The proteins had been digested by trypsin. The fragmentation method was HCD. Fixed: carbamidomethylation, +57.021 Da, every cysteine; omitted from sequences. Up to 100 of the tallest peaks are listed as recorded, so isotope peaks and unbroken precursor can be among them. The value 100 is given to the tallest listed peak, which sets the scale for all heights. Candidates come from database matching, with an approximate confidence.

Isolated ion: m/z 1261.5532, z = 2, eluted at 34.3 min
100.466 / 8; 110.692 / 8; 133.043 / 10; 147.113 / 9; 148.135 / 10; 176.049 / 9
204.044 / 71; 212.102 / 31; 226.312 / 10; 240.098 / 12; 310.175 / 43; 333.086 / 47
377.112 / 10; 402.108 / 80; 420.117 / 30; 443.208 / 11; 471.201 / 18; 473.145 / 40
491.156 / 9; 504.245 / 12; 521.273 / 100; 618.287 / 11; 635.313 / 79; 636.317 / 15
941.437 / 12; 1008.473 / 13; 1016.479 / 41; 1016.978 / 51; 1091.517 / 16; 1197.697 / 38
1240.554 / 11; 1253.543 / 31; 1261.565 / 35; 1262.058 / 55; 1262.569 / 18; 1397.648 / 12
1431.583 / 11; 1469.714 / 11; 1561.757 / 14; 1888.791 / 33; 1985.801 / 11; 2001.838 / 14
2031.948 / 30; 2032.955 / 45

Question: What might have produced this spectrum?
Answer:
1) (carb)-CESAPGCGVWQRPMIDNPNYK (probable)

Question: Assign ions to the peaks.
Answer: Imm-C(cam) (133.043), y_1 (147.113), a_1 (176.049), b_1 (204.044), internal-NP (212.102), y_2 (310.175), b_2 (333.086), b_3-H2O (402.108), b_3 (420.117), internal-PGCGV (471.201), b_4-H2O (473.145), b_4 (491.156), y_4-NH3 (504.245), y_4 (521.273), y_5-NH3 (618.287), y_5 (635.313), y_5 isotope (636.317), y_17 2+ (1016.479), y_17 2+ isotope (1016.978), y_9 (1091.517), b_12 (1431.583), y_12 (1561.757), b_17 (2001.838), y_17 (2031.948), y_17 isotope (2032.955)

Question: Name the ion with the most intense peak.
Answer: m/z: 521.273 | Ion: y_4 | Description: the last 4 residues (PNYK), charge 1+

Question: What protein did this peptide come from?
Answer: Calnexin (Canx, P35564), residues 361 to 381.

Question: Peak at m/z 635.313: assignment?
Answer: The peak at m/z 635.313 is the ion y_5, which here means the last 5 residues (NPNYK), charge 1+.

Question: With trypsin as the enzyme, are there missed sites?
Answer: Zero missed sites.